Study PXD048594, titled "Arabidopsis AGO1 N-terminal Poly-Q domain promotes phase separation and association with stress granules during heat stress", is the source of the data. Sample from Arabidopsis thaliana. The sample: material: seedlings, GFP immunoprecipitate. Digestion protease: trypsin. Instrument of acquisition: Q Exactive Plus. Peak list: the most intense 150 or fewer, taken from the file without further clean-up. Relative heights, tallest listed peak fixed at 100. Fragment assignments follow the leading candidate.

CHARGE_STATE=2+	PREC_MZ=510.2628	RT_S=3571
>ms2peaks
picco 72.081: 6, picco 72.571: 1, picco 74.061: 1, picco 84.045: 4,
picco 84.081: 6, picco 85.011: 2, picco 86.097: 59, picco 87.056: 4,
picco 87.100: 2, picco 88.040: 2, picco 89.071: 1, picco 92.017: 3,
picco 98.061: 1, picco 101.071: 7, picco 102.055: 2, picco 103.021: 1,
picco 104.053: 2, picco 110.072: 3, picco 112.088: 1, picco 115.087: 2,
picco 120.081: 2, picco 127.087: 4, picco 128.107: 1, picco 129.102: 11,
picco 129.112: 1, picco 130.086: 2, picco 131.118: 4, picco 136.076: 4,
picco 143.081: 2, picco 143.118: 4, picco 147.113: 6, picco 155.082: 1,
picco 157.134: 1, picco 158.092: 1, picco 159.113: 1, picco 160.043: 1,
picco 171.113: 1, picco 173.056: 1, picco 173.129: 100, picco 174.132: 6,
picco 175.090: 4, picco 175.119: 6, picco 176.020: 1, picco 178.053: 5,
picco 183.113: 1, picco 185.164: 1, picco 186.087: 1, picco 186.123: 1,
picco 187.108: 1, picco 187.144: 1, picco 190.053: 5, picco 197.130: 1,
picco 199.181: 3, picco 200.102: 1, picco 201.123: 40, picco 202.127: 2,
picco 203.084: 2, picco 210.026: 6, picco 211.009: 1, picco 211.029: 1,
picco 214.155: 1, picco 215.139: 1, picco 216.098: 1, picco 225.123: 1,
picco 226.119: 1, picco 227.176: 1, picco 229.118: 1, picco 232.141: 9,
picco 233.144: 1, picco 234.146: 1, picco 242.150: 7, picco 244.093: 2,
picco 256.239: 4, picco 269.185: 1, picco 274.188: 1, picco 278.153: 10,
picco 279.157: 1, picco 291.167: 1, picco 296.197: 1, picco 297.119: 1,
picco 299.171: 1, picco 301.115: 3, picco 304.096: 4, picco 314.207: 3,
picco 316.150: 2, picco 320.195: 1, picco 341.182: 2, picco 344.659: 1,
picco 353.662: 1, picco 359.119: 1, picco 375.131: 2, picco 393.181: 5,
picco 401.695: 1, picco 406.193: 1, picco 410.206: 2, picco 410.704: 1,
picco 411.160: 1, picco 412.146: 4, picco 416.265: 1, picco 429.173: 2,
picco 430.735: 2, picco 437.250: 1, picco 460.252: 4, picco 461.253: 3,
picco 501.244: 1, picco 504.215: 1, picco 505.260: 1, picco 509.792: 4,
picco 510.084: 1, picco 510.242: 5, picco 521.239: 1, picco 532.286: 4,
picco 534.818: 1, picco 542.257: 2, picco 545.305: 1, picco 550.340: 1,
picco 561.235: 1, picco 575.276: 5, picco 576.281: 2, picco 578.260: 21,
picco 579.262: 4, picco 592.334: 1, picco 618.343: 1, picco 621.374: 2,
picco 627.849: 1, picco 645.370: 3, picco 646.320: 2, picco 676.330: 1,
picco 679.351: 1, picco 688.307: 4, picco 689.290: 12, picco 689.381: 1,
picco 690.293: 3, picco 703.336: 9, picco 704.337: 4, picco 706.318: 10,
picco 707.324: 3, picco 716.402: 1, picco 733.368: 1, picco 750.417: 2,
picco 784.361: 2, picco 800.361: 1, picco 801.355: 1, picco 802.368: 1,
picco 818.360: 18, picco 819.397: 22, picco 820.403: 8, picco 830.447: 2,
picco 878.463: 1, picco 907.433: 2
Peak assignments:
m/z 147.113: y1 +K
m/z 278.153: y2 +M
m/z 393.181: y3 +D
m/z 521.239: y4 +Q
m/z 578.260: y5 +G
m/z 706.318: y6 +Q
m/z 353.662: y6^2+
m/z 819.397: y7 +L
m/z 410.206: y7^2+
m/z 201.123: b2 +SL
m/z 314.207: b3 +L
m/z 129.102: y1-H2O
m/z 130.086: y1-NH3
m/z 504.215: y4-NH3
m/z 561.235: y5-NH3
m/z 688.307: y6-H2O
m/z 689.290: y6-NH3
m/z 344.659: y6-H2O^2+
m/z 401.695: y7-NH3^2+
m/z 183.113: b2-H2O
m/z 296.197: b3-H2O
m/z 173.129: a2
m/z 158.092: QG-CO internal
m/z 186.087: QG internal
m/z 199.181: LL-CO internal
m/z 214.155: LQ-CO internal
m/z 216.098: QD-CO internal
m/z 227.176: LL internal
m/z 242.150: LQ internal
m/z 244.093: QD internal
m/z 299.171: LQG internal
m/z 301.115: GQD internal
m/z 375.131: QDM internal
m/z 429.173: QGQD internal
m/z 84.045: imm(Q-NH3)
m/z 84.081: imm(K-NH3)
m/z 86.097: imm(L/I)
m/z 88.040: imm(D)
m/z 101.071: imm(Q)
m/z 104.053: imm(M)
m/z 87.100: imm(L/I) isotope
m/z 174.132: a2 isotope
m/z 202.127: b2 isotope
m/z 279.157: y2 isotope
m/z 410.704: y7^2+ isotope
m/z 579.262: y5 isotope
m/z 690.293: y6-NH3 isotope
m/z 707.324: y6 isotope
m/z 820.403: y7 isotope
Peptide candidates:
- SLLQGQDMK	99%
Molecular formula: C42H74N12O15S; Precursor error: -0.7 ppm; Matched intensity: 63%; Cleavages seen: 7 of 8; Residues the ladder does not order: S1-L2